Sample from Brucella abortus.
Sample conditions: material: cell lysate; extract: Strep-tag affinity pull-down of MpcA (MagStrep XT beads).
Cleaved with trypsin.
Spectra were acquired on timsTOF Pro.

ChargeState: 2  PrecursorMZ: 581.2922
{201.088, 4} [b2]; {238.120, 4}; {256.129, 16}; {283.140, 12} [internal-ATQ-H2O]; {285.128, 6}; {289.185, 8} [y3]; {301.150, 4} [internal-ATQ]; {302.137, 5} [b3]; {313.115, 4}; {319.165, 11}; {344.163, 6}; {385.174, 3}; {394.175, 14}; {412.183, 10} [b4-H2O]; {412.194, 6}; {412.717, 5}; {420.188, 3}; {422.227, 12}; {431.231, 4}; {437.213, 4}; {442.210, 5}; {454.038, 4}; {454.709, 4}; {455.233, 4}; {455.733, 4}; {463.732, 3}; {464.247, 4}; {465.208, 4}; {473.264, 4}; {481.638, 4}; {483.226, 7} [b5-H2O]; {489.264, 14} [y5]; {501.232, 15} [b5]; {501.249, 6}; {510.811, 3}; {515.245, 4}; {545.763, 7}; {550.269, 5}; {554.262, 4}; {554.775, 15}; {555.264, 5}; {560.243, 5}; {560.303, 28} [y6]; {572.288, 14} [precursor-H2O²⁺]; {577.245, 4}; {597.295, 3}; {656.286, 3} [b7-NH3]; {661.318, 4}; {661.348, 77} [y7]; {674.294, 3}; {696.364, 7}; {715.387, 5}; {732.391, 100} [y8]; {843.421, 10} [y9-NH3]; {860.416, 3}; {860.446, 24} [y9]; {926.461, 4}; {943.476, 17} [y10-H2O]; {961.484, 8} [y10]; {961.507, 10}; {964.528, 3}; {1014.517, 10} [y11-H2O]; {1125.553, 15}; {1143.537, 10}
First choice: EATQATAEAAAK
Estimated confidence: 0.99
Elemental formula: C47H80N14O20; Precursor error: +2.2 ppm; Bonds covered: 7 of 11; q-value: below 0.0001; Measured neutral mass: 1160.570 Da; Order not fixed by the main ion series: E1-A2, E8-A9, A10-K12